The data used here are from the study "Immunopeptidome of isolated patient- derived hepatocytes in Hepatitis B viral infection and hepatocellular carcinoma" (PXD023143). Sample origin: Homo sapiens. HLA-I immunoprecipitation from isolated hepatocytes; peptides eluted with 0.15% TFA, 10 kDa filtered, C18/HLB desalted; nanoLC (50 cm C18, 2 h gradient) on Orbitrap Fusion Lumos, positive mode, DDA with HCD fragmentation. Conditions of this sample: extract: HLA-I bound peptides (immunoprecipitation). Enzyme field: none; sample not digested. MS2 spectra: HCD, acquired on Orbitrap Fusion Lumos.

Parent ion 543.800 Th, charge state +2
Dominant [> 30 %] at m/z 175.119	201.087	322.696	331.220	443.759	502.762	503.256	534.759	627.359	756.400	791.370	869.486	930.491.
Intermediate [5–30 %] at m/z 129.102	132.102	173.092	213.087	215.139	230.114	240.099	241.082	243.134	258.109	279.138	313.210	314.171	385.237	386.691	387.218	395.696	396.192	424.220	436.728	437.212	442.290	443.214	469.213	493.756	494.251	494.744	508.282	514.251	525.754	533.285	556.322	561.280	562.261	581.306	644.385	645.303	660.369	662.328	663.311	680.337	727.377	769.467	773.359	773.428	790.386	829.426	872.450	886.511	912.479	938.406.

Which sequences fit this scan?
1. AELEALERR: 99%

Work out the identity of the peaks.
a(2) at 173.092, y(1) at 175.119, b(2) at 201.087, int(EL-CO) at 215.139, int(EL) at 243.134, y(2)-H2O at 313.210, b(3) at 314.171, y(5)++ at 322.696, y(2) at 331.220, y(6)++ at 387.218, b(4) at 443.214, y(7)++ at 443.759, y(8)++ at 508.282, b(5) at 514.251, y(4)-NH3 at 556.322, y(5)-NH3 at 627.359, y(5) at 644.385, y(6)-NH3 at 756.400, y(6) at 773.428, y(7)-NH3 at 869.486, y(7) at 886.511, b(8) at 912.479

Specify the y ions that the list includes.
y1, y2, y5, y6, y7 and y8.